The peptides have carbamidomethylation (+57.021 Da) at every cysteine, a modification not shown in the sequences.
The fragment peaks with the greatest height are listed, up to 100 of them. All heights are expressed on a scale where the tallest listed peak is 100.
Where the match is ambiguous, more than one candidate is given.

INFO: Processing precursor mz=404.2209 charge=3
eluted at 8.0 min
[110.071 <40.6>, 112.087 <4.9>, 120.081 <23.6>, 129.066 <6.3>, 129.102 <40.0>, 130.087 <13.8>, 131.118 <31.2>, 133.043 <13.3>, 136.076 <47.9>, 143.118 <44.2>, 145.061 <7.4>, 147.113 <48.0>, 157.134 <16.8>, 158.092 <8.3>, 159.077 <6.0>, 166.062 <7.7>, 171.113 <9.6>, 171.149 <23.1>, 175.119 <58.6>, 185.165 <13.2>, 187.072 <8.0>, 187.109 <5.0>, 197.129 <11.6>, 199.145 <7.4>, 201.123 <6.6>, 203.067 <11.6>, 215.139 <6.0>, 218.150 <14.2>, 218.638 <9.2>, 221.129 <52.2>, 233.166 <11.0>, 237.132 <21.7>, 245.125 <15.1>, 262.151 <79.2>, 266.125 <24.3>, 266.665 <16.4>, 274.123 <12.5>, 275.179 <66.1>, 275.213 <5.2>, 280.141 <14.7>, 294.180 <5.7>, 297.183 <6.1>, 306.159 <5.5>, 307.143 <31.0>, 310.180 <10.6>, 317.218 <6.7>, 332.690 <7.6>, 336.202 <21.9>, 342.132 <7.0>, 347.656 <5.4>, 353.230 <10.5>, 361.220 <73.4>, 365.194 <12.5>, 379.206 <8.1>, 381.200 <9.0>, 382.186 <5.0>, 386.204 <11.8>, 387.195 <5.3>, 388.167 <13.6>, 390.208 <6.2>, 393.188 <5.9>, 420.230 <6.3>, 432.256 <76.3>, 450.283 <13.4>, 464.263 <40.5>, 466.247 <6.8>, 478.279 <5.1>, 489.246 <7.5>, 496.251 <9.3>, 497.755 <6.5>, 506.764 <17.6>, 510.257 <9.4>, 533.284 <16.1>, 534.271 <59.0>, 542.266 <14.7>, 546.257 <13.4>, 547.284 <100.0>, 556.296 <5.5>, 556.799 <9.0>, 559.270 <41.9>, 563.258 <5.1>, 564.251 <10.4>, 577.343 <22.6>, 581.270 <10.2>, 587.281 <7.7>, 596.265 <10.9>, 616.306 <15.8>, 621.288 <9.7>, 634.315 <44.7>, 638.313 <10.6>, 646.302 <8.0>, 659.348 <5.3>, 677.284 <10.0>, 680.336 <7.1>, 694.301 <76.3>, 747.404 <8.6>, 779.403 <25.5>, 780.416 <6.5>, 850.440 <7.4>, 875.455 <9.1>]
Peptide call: VVHQISDAVSR
Confidence in the match: 90%
Modified residues: none
Molecular formula: C51H87N17O17
Cleavages seen: 10 of 10
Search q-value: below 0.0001
Observed mass: 1209.641 Da
Order not shown by the fragments: none
Ions assigned:
- imm(H), 110.071
- imm(R-NH3), 112.087
- y1-NH3, 158.092
- a2, 171.149
- y1, 175.119
- b2, 199.145
- y2-NH3, 245.125
- y2, 262.151
- b6++, 332.690
- b3, 336.202
- y3, 361.220
- y7-H2O++, 365.194
- internal HQI, 379.206
- b7-H2O++, 381.200
- b7++, 390.208
- y4, 432.256
- b4, 464.263
- b9-H2O++, 466.247
- internal VHQI, 478.279
- y9-H2O++, 497.755
- y9++, 506.764
- b10-NH3++, 510.257
- y5, 547.284
- y10++, 556.296
- b5, 577.343
- y6-H2O, 616.306
- y6, 634.315
- y7, 747.404
- b7, 779.403
- b8, 850.440
- y8, 875.455

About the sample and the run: The sample derives from Scophthalmus maximus. The sample: material: liver lipid droplets; time: 48 hours post-injection; treatment: PBS injection (control). Proteins were cut into peptides with trypsin. Recorded with HCD fragmentation (instrument: Q Exactive HF).